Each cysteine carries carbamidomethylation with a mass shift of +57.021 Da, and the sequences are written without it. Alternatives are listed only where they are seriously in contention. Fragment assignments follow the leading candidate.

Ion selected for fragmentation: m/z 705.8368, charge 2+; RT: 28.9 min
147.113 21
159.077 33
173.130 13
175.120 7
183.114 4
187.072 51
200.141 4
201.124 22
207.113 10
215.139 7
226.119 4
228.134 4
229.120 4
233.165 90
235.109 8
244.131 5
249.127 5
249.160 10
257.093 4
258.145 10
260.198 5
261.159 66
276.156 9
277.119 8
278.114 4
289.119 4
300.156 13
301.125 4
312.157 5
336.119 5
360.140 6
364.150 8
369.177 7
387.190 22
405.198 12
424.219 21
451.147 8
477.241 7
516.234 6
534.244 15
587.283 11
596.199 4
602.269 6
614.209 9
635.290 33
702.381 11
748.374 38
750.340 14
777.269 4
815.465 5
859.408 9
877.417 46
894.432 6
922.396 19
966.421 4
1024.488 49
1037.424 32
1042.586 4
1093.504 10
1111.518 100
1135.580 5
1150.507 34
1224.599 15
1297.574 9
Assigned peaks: {"147.113": "y1 +K", "276.156": "y2 +E", "405.198": "y3 +E", "534.244": "y4 +E", "635.290": "y5 +T", "748.374": "y6 +L", "1024.488": "y8 +FE", "1111.518": "y9 +S", "1224.599": "y10 +I", "187.072": "b2 +GE", "300.156": "b3 +I", "387.190": "b4 +S", "258.145": "y2-H2O", "516.234": "y4-H2O", "1093.504": "y9-H2O", "369.177": "b4-H2O", "159.077": "a2", "173.130": "internal IS-CO", "183.114": "internal IS-H2O", "201.124": "internal IS", "207.113": "internal SF-CO", "215.139": "internal LT", "235.109": "internal SF", "277.119": "internal FE", "360.140": "internal TEE", "364.150": "internal SFE"}
Sequence: GEISFELTEEEK
Estimated probability: 99%
Calculated mass: 1409.6562 Da
Explained intensity: 51%
Bond coverage: 9 of 11
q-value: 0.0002
Measured neutral mass: 1409.659 Da
Stretches of unproven order: G1-E2, F5-E6

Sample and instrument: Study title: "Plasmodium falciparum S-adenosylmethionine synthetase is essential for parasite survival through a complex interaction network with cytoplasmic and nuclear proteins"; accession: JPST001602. Conditions of this sample: organism: Plasmodium falciparum; strain: NF54; extract: streptavidin pull-down of biotinylated proteins; method: nanoLC-MS/MS Orbitrap Exploris 480 DDA positive mode. Protease for the digest: trypsin. Ion dissociation was performed by HCD.